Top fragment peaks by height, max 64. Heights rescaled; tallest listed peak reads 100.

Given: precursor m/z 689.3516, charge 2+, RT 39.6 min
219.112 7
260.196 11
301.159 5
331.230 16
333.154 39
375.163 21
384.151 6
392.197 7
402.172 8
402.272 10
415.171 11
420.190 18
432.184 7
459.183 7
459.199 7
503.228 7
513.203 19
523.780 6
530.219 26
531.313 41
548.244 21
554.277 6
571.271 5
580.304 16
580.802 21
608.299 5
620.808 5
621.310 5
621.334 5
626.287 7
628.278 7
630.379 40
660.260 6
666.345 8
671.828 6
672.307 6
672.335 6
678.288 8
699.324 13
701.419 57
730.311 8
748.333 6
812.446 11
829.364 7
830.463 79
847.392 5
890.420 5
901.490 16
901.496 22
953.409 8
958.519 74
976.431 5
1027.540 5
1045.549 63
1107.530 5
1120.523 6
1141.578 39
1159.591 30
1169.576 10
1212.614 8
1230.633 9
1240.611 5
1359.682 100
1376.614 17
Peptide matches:
  FANSGAEAVEAAIK	99%
Modified residues: none | Chemical formula: C60H96N16O21 | Monoisotopic mass: 1376.6936 Da | Mass error: -3.6 ppm | Protein match: Acetylornithine aminotransferase 1 (argD1, Q9AAL3) | Order not shown by the fragments: I13-K14
Assignments: 219.112: b2, 260.196: y2, 331.230: y3, 333.154: b3, 402.172: b4-H2O, 402.272: y4, 420.190: b4, 459.199: b5-H2O, 531.313: y5, 548.244: b6, 580.304: y12^2+, 580.802: y12^2+ M+1, 630.379: y6, 660.260: b7-NH3, 701.419: y7, 730.311: b8-H2O, 748.333: b8, 812.446: y8-H2O, 830.463: y8, 847.392: b9, 901.496: y9, 958.519: y10, 976.431: b10, 1027.540: y11-H2O, 1045.549: y11, 1141.578: y12-H2O, 1159.591: y12, 1212.614: y13-H2O, 1230.633: y13

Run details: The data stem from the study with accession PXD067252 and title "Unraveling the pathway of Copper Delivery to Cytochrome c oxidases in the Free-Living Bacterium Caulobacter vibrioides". Sample from Caulobacter vibrioides NA1000. Experimental condition: strain: NA1000; material: whole cells. Digestion: trypsin. The mass spectrometer used for acquisition was timsTOF Pro.